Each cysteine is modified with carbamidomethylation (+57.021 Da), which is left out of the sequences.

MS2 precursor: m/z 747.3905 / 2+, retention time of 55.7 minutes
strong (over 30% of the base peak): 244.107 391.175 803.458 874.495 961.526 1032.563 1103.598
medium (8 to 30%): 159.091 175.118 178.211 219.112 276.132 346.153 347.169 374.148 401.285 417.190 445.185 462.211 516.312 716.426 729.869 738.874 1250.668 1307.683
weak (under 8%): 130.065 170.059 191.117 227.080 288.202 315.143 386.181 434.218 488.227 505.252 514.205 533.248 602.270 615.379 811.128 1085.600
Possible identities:
  WGFAASASTVDLIR, 99%
Molecular formula: C68H104N18O20
Precursor error: -0.7 ppm
Matched intensity: 84%
Bonds covered: 13 of 13
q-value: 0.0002
Neutral mass: 1492.766 Da
Residues whose order the peaks leave open: none
Fragment matches: 159.091 = immonium W | 175.118 = y1 | 191.117 = int FA-CO | 219.112 = int FA | 244.107 = b2 | 276.132 = int GFA | 288.202 = y2 | 347.169 = int GFAA | 391.175 = b3 | 401.285 = y3 | 434.218 = a4 | 462.211 = b4 | 505.252 = a5 | 516.312 = y4 | 533.248 = b5 | 602.270 = b6-H2O | 615.379 = y5 | 716.426 = y6 | 738.874 = precursor-NH3 2+ | 803.458 = y7 | 874.495 = y8 | 961.526 = y9 | 1032.563 = y10 | 1103.598 = y11 | 1250.668 = y12 | 1307.683 = y13

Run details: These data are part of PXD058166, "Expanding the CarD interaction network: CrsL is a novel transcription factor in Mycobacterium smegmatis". Taxonomy: Mycolicibacterium smegmatis. Sample conditions: material: cells; genotype: CarD-FLAG; treatment: anhydrotetracycline induction; dose: 1 ng/mL anhydrotetracycline; time: stationary phase (24 h); medium: Middlebrook 7H9 with 0.2% glycerol and 0.05% Tween 80; extract: anti-FLAG immunoprecipitation eluate. Proteolysis: trypsin. The mass spectrometer used was Orbitrap Fusion Lumos, with HCD as the fragmentation method.